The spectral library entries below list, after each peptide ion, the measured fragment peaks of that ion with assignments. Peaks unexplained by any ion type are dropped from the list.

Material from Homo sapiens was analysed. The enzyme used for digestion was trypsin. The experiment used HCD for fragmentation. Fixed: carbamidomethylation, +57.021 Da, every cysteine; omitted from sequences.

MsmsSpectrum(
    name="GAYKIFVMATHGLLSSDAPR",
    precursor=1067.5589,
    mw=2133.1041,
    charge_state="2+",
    productMz=[136.076, 175.119, 247.144, 255.145, 261.160, 272.171, 292.130, 292.166, 343.208, 360.228, 402.213, 420.223, 458.234, 505.313, 515.297, 533.308, 545.265, 632.297, 652.383, 680.376, 745.383, 751.448, 779.444, 801.410, 857.949, 858.460, 910.484, 915.488, 921.999, 981.520, 1003.530, 1052.548, 1058.555, 1064.559, 1082.569, 1153.595, 1191.635, 1201.615, 1219.626, 1224.632, 1276.652, 1337.661, 1338.665, 1355.672, 1389.736, 1454.740, 1502.815, 1584.795, 1601.809, 1714.892, 1791.910],
    relInt=[36.84, 13.20, 5.70, 7.12, 5.78, 15.86, 16.49, 51.27, 98.62, 5.46, 8.93, 24.19, 5.32, 15.23, 38.00, 83.65, 8.76, 24.97, 9.11, 39.98, 19.16, 7.67, 36.12, 7.65, 9.95, 21.89, 17.91, 70.59, 12.32, 15.90, 6.58, 64.21, 13.81, 4.51, 11.96, 61.78, 4.97, 6.38, 14.95, 75.00, 6.54, 4.35, 4.88, 100.00, 6.99, 55.40, 6.47, 5.17, 85.02, 27.71, 13.99],
    ion=["Imm-Y", "y1+", "int FV", "y2-NH3+", "int IF", "y2+", "b3+", "int YK", "y3+", "int IFV", "b4-H2O+", "b4+", "y4+", "a5+", "b5-H2O+", "b5+", "y5+", "y6+", "a6+", "b6+", "y7+", "a7+", "b7+", "y15++", "y16++", "y8+", "b8+", "y9+", "y17++", "b9+", "y18++", "y10+", "prec-H2O++", "b10-H2O+", "b10+", "y11+", "a11+", "b11-H2O+", "b11+", "y12+", "b12+", "y13-H2O+", "y13-H2O+ M+1", "y13+", "b13+", "y14+", "b14+", "y15-NH3+", "y15+", "y16+", "b17+"]
)
ID confidence: 99%

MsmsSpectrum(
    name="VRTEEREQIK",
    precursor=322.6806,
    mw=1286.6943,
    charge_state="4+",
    productMz=[102.055, 112.087, 128.591, 129.102, 130.086, 147.113, 239.150, 243.638, 256.176, 260.196, 318.178, 318.426, 337.203, 344.850, 357.224, 371.225, 387.200, 392.718, 396.882, 401.724, 415.195, 457.240, 466.247, 486.265, 505.754, 507.768, 514.760, 516.767, 543.254],
    relInt=[4.60, 4.11, 2.43, 13.01, 9.70, 16.28, 25.73, 2.16, 13.96, 2.73, 5.73, 3.33, 5.93, 2.84, 4.65, 2.00, 6.38, 9.92, 100.00, 35.50, 1.89, 10.95, 13.37, 2.17, 1.80, 12.73, 3.49, 11.36, 2.93],
    ion=["Imm-E", "Imm-R-NH3", "b2++", "y1-H2O+", "y1-NH3+", "y1+", "b2-NH3+", "b4++", "b2+", "y2+", "prec-H2O++++", "prec-NH3++++", "y5++", "y8+++", "b3+", "y3-NH3+", "int RTE", "y6-H2O++", "y9+++", "y6++", "int EER", "y7-H2O++", "y7++", "b4+", "b8-H2O++", "y8-H2O++", "b8++", "y8++", "int EREQ"]
)
ID confidence: 85%
Next best: VRTQ(deam)EREQIK (5%)

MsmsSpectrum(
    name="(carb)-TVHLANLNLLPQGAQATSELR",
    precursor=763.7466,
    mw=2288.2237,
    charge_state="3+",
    productMz=[175.119, 185.129, 226.119, 228.134, 283.140, 288.203, 354.176, 381.187, 396.721, 453.743, 494.275, 504.279, 510.282, 565.310, 570.790, 579.298, 605.326, 635.838, 676.362, 679.353, 792.435, 804.419, 906.480, 932.477, 1002.535, 1019.559, 1060.540, 1104.656, 1115.622, 1132.649, 1140.564, 1157.591, 1270.674],
    relInt=[5.73, 3.04, 13.48, 3.95, 4.22, 4.84, 3.57, 3.43, 4.27, 9.06, 7.78, 4.62, 30.44, 7.48, 5.62, 65.33, 6.54, 2.76, 7.63, 13.95, 13.85, 8.97, 42.99, 21.97, 3.07, 67.97, 5.00, 4.18, 3.06, 25.95, 3.32, 100.00, 4.82],
    ion=["y1+", "int LA", "b2-H2O+", "int NL", "int PQG", "y2+", "int PQGA", "b3+", "b7++", "b8++", "b4+", "y4+", "b9++", "b5+", "y11-NH3++", "y11++", "y5+", "y12++", "y6+", "b6+", "b7+", "y7+", "b8+", "y9+", "b9-NH3+", "b9+", "y10+", "a10+", "b10-NH3+", "b10+", "y11-NH3+", "y11+", "y12+"]
)
ID confidence: 99%

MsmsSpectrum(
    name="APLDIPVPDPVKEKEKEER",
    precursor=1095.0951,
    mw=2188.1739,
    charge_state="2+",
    productMz=[169.097, 169.133, 175.118, 183.149, 197.128, 211.144, 213.087, 229.119, 304.161, 326.171, 397.207, 439.255, 482.297, 510.294, 561.299, 636.348, 690.334, 706.410, 742.391, 818.432, 840.453, 918.490, 947.475, 1271.698, 1483.772, 1679.895],
    relInt=[11.57, 6.74, 17.81, 4.26, 6.54, 3.01, 3.45, 4.24, 14.66, 49.98, 92.63, 19.38, 50.78, 33.13, 4.87, 26.34, 3.80, 4.59, 40.92, 12.73, 17.71, 4.98, 4.03, 100.00, 43.75, 79.25],
    ion=["b2+", "int PV-CO", "y1+", "int PL-CO", "int PV", "int PL", "int PD", "int LD", "y2+", "int PLD", "b4+", "int PLDI", "a5+", "b5+", "y4+", "y10++", "y5+", "b7+", "y12++", "y6+", "y14++", "b9+", "y7+", "y10+", "y12+", "y14+"]
)
ID confidence: 99%